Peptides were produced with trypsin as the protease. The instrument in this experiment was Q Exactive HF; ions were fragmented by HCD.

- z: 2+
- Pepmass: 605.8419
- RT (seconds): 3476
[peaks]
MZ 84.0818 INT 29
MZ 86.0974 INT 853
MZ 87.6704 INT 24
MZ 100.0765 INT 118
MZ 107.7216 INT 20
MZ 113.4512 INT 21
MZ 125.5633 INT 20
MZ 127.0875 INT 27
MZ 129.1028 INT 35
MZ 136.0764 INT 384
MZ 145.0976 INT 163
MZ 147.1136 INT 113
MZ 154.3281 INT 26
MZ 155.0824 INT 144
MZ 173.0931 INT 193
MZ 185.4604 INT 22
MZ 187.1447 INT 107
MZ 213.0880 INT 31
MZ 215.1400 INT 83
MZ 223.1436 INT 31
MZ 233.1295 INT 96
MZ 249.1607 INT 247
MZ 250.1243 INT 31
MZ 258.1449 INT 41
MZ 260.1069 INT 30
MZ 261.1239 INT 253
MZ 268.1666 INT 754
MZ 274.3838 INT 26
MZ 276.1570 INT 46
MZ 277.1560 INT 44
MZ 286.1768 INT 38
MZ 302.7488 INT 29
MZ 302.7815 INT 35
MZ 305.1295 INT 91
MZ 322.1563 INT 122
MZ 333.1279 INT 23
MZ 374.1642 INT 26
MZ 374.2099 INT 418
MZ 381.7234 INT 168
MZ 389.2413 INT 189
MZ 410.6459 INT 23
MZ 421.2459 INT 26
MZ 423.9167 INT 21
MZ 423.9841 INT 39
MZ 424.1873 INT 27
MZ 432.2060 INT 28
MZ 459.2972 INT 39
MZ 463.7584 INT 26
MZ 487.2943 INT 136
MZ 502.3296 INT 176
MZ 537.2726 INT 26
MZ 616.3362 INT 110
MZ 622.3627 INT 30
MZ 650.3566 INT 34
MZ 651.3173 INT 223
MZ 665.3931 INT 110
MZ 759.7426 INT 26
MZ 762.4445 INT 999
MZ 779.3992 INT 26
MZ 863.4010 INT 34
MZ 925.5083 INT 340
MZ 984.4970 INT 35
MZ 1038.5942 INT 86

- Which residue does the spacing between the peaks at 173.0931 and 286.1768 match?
  For a gap of 113.0837, the match is leucine or isoleucine (L/I), with residue mass 113.0841.

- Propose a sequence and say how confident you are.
  ATLYPYLLEK (very strong)

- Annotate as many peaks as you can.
  K-NH3 immonium (84.0818), L/I immonium (86.0974), y1-H2O (129.1028), Y immonium (136.0764), a2 (145.0976), y1 (147.1136), b2-H2O (155.0824), b2 (173.0931), internal TL-CO (187.1447), internal TL (215.1400), internal YP-CO (233.1295), internal LY-CO (249.1607), y2-H2O (258.1449), internal YP (261.1239), b3-H2O (268.1666), y2 (276.1570), internal LY (277.1560), b3 (286.1768), internal LYP (374.2099), y6^2 (381.7234), y3 (389.2413), internal YPY (424.1873), internal PYLL (487.2943), y4 (502.3296), internal LYPY (537.2726), internal PYLLE (616.3362), y5 (665.3931), y6 (762.4445), y7 (925.5083), y8 (1038.5942)

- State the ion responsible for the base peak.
  The peak at m/z 762.4445 is the ion y6, which here means the last 6 residues (PYLLEK), charge 1+.